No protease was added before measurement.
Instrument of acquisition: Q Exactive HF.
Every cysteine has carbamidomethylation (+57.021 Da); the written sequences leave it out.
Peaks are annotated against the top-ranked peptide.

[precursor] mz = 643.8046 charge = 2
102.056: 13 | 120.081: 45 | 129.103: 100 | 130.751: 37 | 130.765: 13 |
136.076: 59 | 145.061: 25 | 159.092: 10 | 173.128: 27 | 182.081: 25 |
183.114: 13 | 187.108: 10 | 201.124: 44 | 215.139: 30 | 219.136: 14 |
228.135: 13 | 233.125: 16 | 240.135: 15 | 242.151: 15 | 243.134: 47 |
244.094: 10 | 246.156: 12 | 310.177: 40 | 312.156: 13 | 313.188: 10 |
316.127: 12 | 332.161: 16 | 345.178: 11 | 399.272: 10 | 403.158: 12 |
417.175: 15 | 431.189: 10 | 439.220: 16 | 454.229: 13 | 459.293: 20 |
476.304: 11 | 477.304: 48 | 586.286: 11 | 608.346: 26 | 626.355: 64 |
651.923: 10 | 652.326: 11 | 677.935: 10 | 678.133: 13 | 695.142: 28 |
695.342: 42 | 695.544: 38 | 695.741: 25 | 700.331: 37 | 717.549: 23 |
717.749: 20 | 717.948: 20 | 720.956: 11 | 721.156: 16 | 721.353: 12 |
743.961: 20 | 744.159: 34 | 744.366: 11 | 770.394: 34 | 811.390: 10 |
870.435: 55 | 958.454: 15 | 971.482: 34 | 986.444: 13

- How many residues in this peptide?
  12 amino acid residues.

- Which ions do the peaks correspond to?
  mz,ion
182.08,y1+
310.18,y2+
439.22,y3+
586.29,y4+
700.33,y5+
870.44,y7+
971.48,y8+
145.06,b2+
316.13,b4+
417.18,b5+
102.06,immonium E
120.08,immonium F
136.08,immonium Y

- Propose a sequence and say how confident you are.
  1. SGGNTGINFEKY, 0.99

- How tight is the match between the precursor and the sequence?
  Calculated m/z: 643.8042; error: +0.6 ppm.

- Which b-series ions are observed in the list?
  b2, b4 and b5.

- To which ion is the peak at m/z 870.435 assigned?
  The peak at m/z 870.435 is the ion y7+, which here means the last 7 residues (GINFEKY), charge 1+.

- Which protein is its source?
  ATP-dependent RNA helicase DDX3X (DDX3X, O00571), residues 152 to 163 (shared; other genes: 1).